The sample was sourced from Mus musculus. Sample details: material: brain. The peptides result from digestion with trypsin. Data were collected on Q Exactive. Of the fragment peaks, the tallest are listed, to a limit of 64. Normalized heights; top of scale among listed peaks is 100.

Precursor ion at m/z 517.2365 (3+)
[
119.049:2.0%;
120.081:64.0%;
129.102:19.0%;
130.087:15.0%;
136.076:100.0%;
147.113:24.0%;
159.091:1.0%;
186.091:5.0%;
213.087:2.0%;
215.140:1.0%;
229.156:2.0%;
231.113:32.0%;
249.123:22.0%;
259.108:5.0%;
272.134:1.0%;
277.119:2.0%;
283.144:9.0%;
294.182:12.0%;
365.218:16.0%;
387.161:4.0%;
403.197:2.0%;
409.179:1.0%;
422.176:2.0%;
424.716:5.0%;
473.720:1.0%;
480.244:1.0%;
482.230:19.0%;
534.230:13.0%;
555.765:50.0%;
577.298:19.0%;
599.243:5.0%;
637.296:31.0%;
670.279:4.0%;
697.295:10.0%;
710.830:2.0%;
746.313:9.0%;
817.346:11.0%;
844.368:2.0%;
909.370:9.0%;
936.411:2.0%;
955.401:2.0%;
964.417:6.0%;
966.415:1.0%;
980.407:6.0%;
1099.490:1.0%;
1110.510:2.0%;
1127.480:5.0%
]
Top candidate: EFYFDRDPDAFK (confident)
Modifications: none
Formula: C73H96N16O22
Theoretical neutral mass: 1548.6885 Da
Precursor mass error: -0.5 ppm
Cleavages seen: 10 of 11
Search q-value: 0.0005
Protein match: Voltage-gated potassium channel regulatory subunit KCNF1 (Kcnf1, Q7TSH7)
Protein positions: 76-87
Measured neutral mass: 1548.688 Da
Residues the ladder does not order: R6-D7
Peak identities:
- y1, 147.113
- y2, 294.182
- y3, 365.218
- y4, 480.244
- y5, 577.298
- y7++, 424.716
- y8++, 482.230
- y9++, 555.765
- y10++, 637.296
- y11++, 710.830
- b2, 277.119
- y1-H2O, 129.102
- y1-NH3, 130.087
- y8-NH3++, 473.720
- b2-H2O, 259.108
- b7-H2O, 955.401
- a2, 249.123
- int(DP), 213.087
- int(DR), 272.134
- int(DRD), 387.161
- int(FDRD), 534.230
- immonium F, 120.081
- immonium Y, 136.076